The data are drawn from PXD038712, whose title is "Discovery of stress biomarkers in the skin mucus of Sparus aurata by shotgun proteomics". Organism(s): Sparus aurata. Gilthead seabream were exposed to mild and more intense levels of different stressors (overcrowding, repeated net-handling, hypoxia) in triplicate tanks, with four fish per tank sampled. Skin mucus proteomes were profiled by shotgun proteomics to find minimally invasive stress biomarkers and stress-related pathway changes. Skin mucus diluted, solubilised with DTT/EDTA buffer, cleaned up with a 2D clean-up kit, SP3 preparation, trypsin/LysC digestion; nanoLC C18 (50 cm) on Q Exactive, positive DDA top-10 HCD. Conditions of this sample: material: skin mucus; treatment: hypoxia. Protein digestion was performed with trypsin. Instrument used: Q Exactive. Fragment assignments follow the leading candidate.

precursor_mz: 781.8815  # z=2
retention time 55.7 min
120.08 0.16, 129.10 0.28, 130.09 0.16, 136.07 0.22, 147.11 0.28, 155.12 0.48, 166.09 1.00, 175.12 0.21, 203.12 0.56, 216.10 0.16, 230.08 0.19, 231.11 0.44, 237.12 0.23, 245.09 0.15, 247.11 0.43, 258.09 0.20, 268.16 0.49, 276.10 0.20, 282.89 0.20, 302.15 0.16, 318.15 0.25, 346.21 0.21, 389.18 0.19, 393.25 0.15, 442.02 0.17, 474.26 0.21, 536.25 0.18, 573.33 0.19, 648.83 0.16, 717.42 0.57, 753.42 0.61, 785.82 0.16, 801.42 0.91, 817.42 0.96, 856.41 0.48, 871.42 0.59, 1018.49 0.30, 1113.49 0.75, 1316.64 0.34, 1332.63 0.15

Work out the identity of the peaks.
y7 (801.42), b2 (247.11), y12 (1316.64), y1-H2O (129.10), y1 (147.11), b3 (318.15), y3 (346.21), y4 (474.26), y5 (573.33), y1-NH3 (130.09)

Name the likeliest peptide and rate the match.
1. VM[Oxidation]ATDEVPMVQAQK: strong, 90%
2. VMATDEVPM[Oxidation]VQAQK: very weak, 10%
Same sequence; the site is what is uncertain.

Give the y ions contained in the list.
y1, y3, y4, y5, y7 and y12.

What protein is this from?
Filamin B (FLNB, A0A671XU40), residues 1698 to 1711.